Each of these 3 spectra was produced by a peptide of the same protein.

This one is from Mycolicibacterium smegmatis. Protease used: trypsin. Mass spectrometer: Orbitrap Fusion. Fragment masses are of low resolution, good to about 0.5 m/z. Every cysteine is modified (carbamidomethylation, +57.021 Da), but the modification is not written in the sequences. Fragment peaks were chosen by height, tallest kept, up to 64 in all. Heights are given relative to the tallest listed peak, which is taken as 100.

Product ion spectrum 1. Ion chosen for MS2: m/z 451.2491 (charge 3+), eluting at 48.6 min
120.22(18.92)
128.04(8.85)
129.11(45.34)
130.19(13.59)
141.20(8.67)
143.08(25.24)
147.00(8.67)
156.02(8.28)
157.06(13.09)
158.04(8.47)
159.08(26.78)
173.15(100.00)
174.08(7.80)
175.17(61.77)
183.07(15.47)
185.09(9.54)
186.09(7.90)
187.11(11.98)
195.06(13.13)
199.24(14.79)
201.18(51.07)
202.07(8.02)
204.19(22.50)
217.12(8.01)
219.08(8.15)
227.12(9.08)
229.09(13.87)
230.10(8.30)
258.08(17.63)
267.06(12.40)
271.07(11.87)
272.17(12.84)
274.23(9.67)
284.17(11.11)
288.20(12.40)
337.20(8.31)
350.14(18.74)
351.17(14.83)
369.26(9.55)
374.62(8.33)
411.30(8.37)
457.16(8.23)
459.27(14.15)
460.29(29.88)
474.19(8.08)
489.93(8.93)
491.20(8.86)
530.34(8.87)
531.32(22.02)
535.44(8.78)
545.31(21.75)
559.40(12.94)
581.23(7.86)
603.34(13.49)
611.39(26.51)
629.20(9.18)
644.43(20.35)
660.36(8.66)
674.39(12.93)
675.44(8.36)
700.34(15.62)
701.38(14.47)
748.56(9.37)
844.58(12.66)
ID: DLAAHGIDATVIR (confidence 99%)
Fragment ions: 157.06 y1-H2O | 175.17 y1 | 201.18 a2 | 229.09 b2 | 272.17 a3 | 288.20 y2 | 559.40 y5 | 674.39 y6 | 844.58 y8

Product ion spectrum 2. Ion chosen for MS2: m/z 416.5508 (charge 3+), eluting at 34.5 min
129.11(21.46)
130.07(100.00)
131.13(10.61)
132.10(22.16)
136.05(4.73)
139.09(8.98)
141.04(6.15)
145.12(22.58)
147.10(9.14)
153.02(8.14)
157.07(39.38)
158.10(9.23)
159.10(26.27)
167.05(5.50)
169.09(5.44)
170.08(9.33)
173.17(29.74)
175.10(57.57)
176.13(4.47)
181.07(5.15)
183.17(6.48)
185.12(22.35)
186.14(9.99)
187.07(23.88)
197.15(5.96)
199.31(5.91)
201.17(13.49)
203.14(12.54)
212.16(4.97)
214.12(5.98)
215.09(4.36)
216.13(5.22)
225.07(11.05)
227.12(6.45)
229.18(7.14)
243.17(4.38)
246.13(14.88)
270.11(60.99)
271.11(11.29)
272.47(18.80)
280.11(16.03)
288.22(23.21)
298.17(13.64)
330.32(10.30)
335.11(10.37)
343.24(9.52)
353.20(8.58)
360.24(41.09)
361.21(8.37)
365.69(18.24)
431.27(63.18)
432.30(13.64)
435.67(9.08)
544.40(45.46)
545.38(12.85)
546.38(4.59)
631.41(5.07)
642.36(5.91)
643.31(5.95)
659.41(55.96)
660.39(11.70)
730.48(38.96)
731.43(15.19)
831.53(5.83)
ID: EWTTADLAGKR (confidence 99%)
Fragment ions: 157.07 y1-H2O | 159.10 imm W | 175.10 y1 | 216.13 y4^2+ | 288.22 a2 | 298.17 b2-H2O | 330.32 y6^2+ | 343.24 y3-NH3 | 360.24 y3 | 361.21 y3 M+1 | 365.69 y7^2+ | 431.27 y4 | 432.30 y4 M+1 | 435.67 b8-H2O^2+ | 544.40 y5 | 545.38 y5 M+1 | 642.36 y6-NH3 | 659.41 y6 | 660.39 y6 M+1 | 730.48 y7 | 731.43 y7 M+1 | 831.53 y8

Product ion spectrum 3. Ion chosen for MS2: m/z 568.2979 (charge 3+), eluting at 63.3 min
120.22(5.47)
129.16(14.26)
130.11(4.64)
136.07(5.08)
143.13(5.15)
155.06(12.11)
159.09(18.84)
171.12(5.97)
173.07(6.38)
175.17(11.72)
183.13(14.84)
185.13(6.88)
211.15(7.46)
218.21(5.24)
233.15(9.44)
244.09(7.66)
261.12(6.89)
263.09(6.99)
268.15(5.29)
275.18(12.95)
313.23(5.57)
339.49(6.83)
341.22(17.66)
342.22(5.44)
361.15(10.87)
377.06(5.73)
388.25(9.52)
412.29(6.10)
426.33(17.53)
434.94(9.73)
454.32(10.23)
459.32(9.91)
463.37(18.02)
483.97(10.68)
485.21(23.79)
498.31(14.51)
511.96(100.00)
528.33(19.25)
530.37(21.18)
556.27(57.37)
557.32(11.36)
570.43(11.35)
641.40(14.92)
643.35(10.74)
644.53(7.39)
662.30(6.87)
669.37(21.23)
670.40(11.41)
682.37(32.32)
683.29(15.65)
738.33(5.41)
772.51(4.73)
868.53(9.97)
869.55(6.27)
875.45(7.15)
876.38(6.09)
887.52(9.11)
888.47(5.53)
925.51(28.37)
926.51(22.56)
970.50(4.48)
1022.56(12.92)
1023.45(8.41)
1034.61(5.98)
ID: RDVNAIM[+15.9949]DEIAAIGAK (confidence 99%)
Fragment ions: 218.21 y2 | 244.09 a2 | 275.18 y3 | 388.25 y4 | 459.32 y5 | 485.21 b4 | 528.33 a5 | 530.37 y6 | 556.27 b5 | 557.32 b5 M+1 | 641.40 a6 | 643.35 y7 | 669.37 b6 | 670.40 b6 M+1 | 772.51 y8 | 887.52 y9 | 888.47 y9 M+1 | 1034.61 y10

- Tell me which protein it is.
  ATP phosphoribosyltransferase (hisG, A0QZX1).

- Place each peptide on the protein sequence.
  EWTTADLAGKR (105-115), DLAAHGIDATVIR (127-139), RDVNAIMDEIAAIGAK (261-276).

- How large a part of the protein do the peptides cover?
  14% of the protein: 40 of 288 residues.